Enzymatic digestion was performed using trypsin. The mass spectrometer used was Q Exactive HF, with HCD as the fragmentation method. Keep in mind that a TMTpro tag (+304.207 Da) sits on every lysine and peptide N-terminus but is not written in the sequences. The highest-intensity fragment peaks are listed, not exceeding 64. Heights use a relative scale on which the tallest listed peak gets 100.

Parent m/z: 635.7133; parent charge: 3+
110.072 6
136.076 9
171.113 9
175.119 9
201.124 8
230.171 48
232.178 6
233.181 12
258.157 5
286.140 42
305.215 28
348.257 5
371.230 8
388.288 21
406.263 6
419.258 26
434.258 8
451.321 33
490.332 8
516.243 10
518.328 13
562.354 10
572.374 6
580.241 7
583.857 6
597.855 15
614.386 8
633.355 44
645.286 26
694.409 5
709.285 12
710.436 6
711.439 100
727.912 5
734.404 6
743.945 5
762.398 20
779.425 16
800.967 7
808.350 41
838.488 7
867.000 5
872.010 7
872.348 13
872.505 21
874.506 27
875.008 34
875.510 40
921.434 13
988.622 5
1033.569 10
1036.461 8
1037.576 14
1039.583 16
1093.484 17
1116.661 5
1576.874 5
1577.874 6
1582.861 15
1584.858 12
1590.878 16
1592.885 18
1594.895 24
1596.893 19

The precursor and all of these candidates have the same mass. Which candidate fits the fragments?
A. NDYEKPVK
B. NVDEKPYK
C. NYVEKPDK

B, sequence NVDEKPYK. Matches among the b and y ions: 4 for A, 12 for B and 4 for C.

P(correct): 0.99
Matched peaks:
m/z 136.076: imm(Y)
m/z 305.215: tag ion
m/z 419.258: b1
m/z 451.321: y1
m/z 490.332: a2
m/z 518.328: b2
m/z 572.374: y4^2
m/z 597.855: b5^2
m/z 614.386: y2
m/z 633.355: b3
m/z 694.409: y6^2
m/z 711.439: y3
m/z 727.912: b7^2
m/z 734.404: a4
m/z 743.945: y7^2
m/z 762.398: b4